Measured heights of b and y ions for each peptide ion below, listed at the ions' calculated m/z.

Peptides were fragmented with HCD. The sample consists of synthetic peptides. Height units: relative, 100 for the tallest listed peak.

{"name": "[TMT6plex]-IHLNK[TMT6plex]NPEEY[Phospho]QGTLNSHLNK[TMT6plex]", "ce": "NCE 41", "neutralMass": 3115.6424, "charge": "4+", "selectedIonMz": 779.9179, "mz": [343.254, 370.734, 376.276, 393.585, 468.950, 480.313, 490.319, 511.965, 527.814, 532.853, 589.874, 592.974, 593.397, 603.403, 635.661, 638.401, 702.922, 707.440, 740.462, 767.443, 827.494, 888.958, 941.537, 952.987, 1054.621, 1178.741], "h": [37, 19, 47, 12, 4, 32, 100, 14, 4, 18, 51, 8, 11, 80, 6, 4, 18, 8, 17, 23, 17, 11, 15, 10, 5, 9], "ion": ["b(1)", "y(4)++", "y(1)", "b(6)+++", "b(8)+++", "b(2)", "y(2)", "b(9)+++", "y(7)++", "b(5)++", "b(6)++", "b(10)+++", "b(3)", "y(3)", "b(11)+++", "b(7)++", "b(8)++", "b(4)", "y(4)", "b(9)++", "y(5)", "b(10)++", "y(6)", "b(11)++", "y(7)", "b(6)"]}

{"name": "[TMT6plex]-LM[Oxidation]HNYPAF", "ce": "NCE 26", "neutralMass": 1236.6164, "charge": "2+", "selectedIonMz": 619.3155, "mz": [237.123, 334.176, 371.199, 452.731, 490.290, 497.239, 501.257, 536.776, 627.349, 741.392, 904.455], "h": [4, 79, 31, 65, 3, 10, 18, 37, 10, 25, 100], "ion": ["y(2)", "y(3)", "b(4)++", "b(5)++", "b(2)", "y(4)", "b(6)++", "b(7)++", "b(3)", "b(4)", "b(5)"]}

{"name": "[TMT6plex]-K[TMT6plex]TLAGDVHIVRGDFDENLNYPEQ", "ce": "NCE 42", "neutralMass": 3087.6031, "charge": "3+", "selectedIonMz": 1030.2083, "mz": [147.076, 276.119, 344.742, 373.172, 401.284, 436.802, 465.313, 522.826, 536.235, 572.361, 587.428, 640.890, 688.476, 697.432, 746.966, 801.560, 825.017, 872.597, 911.041, 929.618, 1042.089, 1044.645, 1106.610, 1143.714, 1163.631, 1277.195, 1280.773], "h": [55, 22, 7, 95, 13, 8, 5, 100, 11, 36, 51, 67, 16, 19, 7, 14, 6, 10, 31, 6, 48, 87, 18, 26, 33, 7, 9], "ion": ["y(1)", "y(2)", "b(2)++", "y(3)", "b(3)++", "b(4)++", "b(5)++", "b(6)++", "y(4)", "b(7)++", "b(1)", "b(8)++", "b(2)", "b(9)++", "b(10)++", "b(3)", "b(11)++", "b(4)", "b(13)++", "b(5)", "b(15)++", "b(6)", "b(16)++", "b(7)", "b(17)++", "b(19)++", "b(8)"]}